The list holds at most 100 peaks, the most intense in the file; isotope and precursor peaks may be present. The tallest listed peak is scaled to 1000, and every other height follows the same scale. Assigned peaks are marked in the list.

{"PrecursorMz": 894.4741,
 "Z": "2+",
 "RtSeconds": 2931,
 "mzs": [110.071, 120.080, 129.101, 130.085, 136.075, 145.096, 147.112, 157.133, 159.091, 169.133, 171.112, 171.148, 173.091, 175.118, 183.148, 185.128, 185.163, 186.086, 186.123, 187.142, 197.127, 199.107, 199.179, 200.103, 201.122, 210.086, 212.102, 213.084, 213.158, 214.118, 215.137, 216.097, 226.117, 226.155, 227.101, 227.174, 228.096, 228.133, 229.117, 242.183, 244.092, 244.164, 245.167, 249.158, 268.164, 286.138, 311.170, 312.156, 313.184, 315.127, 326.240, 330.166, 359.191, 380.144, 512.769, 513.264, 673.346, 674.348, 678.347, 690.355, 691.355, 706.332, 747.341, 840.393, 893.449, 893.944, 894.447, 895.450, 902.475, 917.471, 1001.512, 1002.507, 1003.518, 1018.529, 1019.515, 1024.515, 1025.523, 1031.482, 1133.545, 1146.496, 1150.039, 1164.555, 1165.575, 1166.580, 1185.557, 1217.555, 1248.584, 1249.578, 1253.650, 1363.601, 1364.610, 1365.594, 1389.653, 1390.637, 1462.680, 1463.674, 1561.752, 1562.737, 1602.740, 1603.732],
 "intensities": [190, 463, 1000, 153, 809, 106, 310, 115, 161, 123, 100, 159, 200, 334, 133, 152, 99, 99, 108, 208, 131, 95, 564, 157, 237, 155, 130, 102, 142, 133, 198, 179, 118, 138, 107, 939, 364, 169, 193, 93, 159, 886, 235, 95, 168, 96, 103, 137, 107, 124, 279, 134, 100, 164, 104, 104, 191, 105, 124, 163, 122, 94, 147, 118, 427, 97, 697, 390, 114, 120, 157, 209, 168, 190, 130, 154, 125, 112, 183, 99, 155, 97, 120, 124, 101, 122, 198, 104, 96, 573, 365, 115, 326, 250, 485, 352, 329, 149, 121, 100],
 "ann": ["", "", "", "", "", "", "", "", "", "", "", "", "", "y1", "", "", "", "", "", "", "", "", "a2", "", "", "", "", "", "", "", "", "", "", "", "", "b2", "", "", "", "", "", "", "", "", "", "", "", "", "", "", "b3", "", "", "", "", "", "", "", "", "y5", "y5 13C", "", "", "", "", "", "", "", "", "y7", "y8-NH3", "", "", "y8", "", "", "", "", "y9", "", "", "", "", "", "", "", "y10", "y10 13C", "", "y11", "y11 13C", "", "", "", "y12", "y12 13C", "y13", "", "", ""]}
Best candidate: ILVVDDDTNIC(cam)ELLR (0.90)
Error: +11.3 ppm
Matched intensity: 26%
Bonds covered: 9 of 14

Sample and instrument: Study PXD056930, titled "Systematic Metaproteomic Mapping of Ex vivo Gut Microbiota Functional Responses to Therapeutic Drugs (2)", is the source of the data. Experimental condition: organism: human gut metagenome; material: feces (ex vivo cultured gut microbiota). Digestion of the proteins employed trypsin. Note that the data were acquired on Orbitrap Exploris 480 with HCD fragmentation.